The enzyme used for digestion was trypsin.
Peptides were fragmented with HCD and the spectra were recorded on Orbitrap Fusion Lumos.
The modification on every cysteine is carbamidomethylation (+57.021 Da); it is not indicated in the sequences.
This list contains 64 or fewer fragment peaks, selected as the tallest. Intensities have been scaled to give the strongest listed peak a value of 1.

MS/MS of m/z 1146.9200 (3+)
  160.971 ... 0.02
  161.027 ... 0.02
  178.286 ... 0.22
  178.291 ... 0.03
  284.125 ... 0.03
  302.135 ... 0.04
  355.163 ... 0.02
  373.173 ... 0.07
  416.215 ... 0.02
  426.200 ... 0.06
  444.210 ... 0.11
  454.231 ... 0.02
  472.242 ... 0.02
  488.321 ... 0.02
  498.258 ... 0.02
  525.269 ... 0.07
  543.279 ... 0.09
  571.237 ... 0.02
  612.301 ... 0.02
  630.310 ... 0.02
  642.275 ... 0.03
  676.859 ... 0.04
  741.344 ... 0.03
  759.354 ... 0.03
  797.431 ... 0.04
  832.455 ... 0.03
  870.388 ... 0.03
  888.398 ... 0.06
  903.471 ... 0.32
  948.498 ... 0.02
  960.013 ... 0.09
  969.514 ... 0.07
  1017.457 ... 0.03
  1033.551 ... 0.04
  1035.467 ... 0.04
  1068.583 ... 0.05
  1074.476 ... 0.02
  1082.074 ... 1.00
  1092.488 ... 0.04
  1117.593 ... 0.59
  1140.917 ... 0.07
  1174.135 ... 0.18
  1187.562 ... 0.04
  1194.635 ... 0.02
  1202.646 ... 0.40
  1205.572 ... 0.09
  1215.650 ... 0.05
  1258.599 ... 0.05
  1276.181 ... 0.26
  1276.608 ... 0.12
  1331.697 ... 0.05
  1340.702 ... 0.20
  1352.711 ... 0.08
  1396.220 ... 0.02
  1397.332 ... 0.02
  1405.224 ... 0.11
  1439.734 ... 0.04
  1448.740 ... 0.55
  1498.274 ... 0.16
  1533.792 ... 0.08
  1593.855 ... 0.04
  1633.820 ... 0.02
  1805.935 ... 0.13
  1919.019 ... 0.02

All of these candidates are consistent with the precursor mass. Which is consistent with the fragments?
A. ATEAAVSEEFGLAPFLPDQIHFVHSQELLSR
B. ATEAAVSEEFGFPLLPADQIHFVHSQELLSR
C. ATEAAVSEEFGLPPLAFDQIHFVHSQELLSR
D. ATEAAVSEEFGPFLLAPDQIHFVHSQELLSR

Option: A; peptide: ATEAAVSEEFGLAPFLPDQIHFVHSQELLSR.

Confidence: 0.99
Fragment ions: {"488.32": "y4+", "832.46": "y7+", "969.51": "y8+", "1068.58": "y9+", "1215.65": "y10+", "1352.71": "y11+", "676.86": "y11++", "1593.86": "y13+", "797.43": "y13++", "1805.94": "y15+", "903.47": "y15++", "1919.02": "y16+", "960.01": "y16++", "1033.55": "y17++", "1082.07": "y18++", "1117.59": "y19++", "1174.14": "y20++", "1202.65": "y21++", "1276.18": "y22++", "1340.70": "y23++", "1405.22": "y24++", "1448.74": "y25++", "1498.27": "y26++", "1533.79": "y27++", "302.14": "b3+", "373.17": "b4+", "444.21": "b5+", "543.28": "b6+", "630.31": "b7+", "759.35": "b8+", "888.40": "b9+", "1035.47": "b10+", "1092.49": "b11+", "1205.57": "b12+", "1276.61": "b13+", "1633.82": "b16+", "1331.70": "y23-H2O++", "1396.22": "y24-H2O++", "1439.73": "y25-H2O++", "284.13": "b3-H2O+", "355.16": "b4-H2O+", "426.20": "b5-H2O+", "525.27": "b6-H2O+", "612.30": "b7-H2O+", "741.34": "b8-H2O+", "870.39": "b9-H2O+", "1017.46": "b10-H2O+", "1074.48": "b11-H2O+", "1187.56": "b12-H2O+", "1258.60": "b13-H2O+", "416.22": "a5+", "1140.92": "precursor-H2O+++", "454.23": "LPDQ internal"}